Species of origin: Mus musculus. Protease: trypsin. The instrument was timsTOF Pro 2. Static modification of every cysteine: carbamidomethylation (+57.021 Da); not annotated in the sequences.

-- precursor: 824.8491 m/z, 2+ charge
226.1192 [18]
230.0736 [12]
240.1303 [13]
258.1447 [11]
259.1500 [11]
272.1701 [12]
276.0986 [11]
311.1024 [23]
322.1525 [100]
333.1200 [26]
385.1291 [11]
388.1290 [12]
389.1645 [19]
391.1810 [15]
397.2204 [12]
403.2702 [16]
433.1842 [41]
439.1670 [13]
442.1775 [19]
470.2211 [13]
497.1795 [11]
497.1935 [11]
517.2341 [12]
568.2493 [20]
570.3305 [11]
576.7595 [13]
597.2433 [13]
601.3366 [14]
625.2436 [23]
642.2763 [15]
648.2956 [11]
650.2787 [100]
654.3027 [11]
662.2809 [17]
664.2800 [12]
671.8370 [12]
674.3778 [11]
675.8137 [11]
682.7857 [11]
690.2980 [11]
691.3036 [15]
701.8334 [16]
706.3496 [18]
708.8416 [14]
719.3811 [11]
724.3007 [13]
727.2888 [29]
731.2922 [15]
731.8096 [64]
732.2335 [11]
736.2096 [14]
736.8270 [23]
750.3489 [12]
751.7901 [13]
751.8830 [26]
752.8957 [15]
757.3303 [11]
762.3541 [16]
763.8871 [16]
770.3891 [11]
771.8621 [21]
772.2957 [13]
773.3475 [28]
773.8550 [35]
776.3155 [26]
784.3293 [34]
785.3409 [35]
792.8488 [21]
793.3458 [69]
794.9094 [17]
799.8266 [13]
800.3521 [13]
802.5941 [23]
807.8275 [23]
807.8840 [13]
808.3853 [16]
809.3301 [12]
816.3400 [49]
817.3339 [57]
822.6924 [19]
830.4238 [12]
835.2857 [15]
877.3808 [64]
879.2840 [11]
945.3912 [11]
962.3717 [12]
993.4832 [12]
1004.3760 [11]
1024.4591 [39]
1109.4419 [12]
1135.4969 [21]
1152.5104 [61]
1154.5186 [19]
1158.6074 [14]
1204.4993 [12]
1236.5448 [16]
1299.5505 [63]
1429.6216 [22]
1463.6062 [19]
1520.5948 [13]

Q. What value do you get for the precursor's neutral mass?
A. 1647.684 Da, i.e. (m/z − 1.00728) × 2.

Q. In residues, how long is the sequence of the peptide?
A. The peptide has 12 residues.

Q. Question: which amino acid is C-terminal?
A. K, that is, lysine.

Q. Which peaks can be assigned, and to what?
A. 650.2787 -> y10^2, 322.1525 -> a2, 877.3808 -> y7, 731.8096 -> y11^2, 1299.5505 -> y10, 1152.5104 -> y9, 816.3400 -> precursor-NH3^2, 433.1842 -> b3-CH4SO, 1024.4591 -> y8, 625.2436 -> b4, 792.8488 -> precursor-CH4SO^2, 1135.4969 -> y9-NH3, 568.2493 -> y9-NH3^2, 762.3541 -> y6, 403.2702 -> y3, 576.7595 -> y9^2, 751.7901 -> b11^2, 597.2433 -> a4, 497.1795 -> b3, 258.1447 -> y2-NH3

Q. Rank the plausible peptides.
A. WYM[Oxidation]QFDDDEKQK
Confidence: 99%

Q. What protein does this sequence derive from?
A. AP-2 complex subunit sigma (Ap2s1, P62743), residues 19 to 30.

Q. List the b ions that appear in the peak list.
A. b3, b4 and b11.

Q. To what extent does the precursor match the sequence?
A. The mass error is -2.3 ppm, as the calculated m/z is 824.8510.